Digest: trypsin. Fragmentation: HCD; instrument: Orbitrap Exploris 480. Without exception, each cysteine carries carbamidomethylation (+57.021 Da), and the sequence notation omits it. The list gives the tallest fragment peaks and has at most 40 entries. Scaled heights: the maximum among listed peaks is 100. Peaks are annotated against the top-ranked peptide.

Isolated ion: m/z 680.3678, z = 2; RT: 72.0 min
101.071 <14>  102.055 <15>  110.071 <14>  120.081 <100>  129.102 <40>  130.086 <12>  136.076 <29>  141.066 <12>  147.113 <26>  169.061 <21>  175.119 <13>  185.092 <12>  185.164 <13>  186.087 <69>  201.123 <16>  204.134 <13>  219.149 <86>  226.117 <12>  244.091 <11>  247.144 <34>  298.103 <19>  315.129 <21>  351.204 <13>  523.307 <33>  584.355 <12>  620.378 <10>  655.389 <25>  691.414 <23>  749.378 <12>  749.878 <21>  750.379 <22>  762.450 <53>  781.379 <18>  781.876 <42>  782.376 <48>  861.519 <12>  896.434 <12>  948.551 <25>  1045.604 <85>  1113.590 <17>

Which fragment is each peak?
120.081 [imm F]; 1045.604 [y10]; 186.087 [b2]; 762.450 [y7]; 129.102 [y1-H2O]; 523.307 [y10 2+]; 147.113 [y1]; 948.551 [y9]; 691.414 [y6]; 169.061 [b2-NH3]; 315.129 [b3]; 298.103 [b3-NH3]; 102.055 [imm E]; 130.086 [y1-NH3]; 185.092 [int PS]; 861.519 [y8]; 244.091 [int NE]; 620.378 [y5]

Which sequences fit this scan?
ANEPSVAAFNVIK
Certainty: 0.99
Not ruled out: none found